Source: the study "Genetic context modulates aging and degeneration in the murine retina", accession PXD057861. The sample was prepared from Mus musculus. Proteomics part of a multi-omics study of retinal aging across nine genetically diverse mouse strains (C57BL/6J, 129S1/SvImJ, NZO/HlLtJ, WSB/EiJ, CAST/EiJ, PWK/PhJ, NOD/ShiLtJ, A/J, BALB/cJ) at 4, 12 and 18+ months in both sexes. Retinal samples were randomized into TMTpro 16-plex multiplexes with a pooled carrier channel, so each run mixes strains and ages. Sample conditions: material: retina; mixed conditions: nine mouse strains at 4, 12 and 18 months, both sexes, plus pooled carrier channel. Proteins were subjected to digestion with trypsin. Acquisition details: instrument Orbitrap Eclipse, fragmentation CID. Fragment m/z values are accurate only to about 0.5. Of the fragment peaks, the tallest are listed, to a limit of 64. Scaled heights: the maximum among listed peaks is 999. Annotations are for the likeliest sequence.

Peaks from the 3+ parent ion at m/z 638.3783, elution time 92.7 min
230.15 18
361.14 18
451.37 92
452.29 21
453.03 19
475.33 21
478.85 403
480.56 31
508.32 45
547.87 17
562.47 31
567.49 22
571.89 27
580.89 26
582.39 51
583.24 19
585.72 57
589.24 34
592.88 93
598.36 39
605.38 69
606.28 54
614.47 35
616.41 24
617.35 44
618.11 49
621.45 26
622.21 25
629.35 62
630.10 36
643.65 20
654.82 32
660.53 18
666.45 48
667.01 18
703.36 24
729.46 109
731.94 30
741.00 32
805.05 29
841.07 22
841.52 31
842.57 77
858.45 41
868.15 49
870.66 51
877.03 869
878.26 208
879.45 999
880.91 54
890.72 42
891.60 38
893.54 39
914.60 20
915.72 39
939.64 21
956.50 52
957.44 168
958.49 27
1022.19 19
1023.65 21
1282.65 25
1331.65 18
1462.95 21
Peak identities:
m/z 451.37: y1 +K[TMTpro]
m/z 582.39: y2 +M
m/z 729.46: y3 +F
m/z 858.45: y4 +E
m/z 957.44: y5 +V
m/z 1282.65: y8 +PLD
m/z 475.33: b2 +[TMTpro]-GL
m/z 841.52: b5 +RPL
m/z 956.50: b6 +D
m/z 478.85: b6++
m/z 592.88: b8++ +VE
m/z 666.45: b9++ +F
m/z 1462.95: b10 +M
m/z 731.94: b10++
m/z 614.47: b3-NH3
m/z 452.29: y1 isotope
m/z 583.24: y2 isotope
m/z 958.49: y5 isotope
Best hit: [TMTpro]-GLRPLDVEFMK[TMTpro]
Confidence: 99%
Other candidates: n/a
Modified residues: a TMTpro tag on the N-terminus and a TMTpro tag on K11 | Matched intensity: 27% | Protein's organism: Mus musculus | Precursor neutral mass: 1912.113 Da | Residues whose order the peaks leave open: G1-L2, P4-L5